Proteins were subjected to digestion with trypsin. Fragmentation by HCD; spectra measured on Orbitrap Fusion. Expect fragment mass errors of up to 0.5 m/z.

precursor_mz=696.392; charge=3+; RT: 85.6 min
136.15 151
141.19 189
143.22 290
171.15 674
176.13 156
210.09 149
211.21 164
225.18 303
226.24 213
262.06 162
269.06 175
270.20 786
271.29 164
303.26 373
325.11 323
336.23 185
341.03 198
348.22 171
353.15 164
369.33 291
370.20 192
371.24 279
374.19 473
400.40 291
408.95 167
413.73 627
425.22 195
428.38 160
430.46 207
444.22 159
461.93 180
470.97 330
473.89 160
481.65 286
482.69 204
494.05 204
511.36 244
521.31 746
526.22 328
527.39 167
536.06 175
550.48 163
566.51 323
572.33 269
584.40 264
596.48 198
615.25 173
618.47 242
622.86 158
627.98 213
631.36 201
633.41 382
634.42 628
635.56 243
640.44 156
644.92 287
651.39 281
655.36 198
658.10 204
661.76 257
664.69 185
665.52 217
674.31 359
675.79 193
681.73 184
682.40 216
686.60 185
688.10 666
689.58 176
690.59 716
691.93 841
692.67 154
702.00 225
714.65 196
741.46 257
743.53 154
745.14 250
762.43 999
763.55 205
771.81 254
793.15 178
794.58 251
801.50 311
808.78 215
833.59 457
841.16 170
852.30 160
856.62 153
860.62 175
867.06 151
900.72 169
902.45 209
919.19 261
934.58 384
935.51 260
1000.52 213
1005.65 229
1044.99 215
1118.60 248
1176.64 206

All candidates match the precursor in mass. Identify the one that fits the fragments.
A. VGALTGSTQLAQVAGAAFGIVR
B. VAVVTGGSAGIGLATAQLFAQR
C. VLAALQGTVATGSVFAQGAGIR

Answer: B

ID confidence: confident, 99%
Peak annotations: b(2) at 171.15 | b(3) at 270.20 | y(2) at 303.26 | b(4) at 369.33 | y(3) at 374.19 | y(4) at 521.31 | b(7) at 584.40 | b(15)²⁺ at 627.98 | y(5) at 634.42 | y(5)+i at 635.56 | y(12)²⁺ at 644.92 | p-H2O³⁺ at 690.59 | y(6) at 762.43 | y(6)+i at 763.55 | y(7) at 833.59 | y(8) at 934.58 | y(8)+i at 935.51 | y(9) at 1005.65 | y(10) at 1118.60